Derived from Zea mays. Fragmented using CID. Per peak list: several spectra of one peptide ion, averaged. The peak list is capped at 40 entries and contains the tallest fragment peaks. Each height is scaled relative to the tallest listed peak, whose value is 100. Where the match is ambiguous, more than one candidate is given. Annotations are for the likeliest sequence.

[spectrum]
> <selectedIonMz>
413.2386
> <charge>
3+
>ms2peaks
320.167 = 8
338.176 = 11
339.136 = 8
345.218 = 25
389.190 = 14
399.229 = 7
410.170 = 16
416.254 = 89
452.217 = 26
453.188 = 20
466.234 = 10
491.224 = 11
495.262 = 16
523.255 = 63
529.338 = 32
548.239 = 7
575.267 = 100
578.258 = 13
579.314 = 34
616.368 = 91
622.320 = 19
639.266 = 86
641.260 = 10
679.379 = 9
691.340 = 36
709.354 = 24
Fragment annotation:
| m/z | ion |
|---|---|
| 616.368 | y6 |
| 416.254 | y4 |
| 523.255 | b5 |
| 691.340 | b7-H2O |
| 529.338 | y5 |
| 452.217 | b4 |
| 345.218 | y3 |
| 709.354 | b7 |
| 622.320 | b6 |
| 410.170 | internal SHNA |
| 495.262 | a5 |
| 338.176 | b3 |
| 320.167 | b3-H2O |
| 339.136 | internal SHN |
| 399.229 | y4-NH3 |
Top hit: LSHNAVSIAGLR (prob. 99%)
Modified residues: none; Monoisotopic mass: 1236.6939 Da; Share of listed intensity explained: 60%; Order taken from the database: L1-H3, G10-R12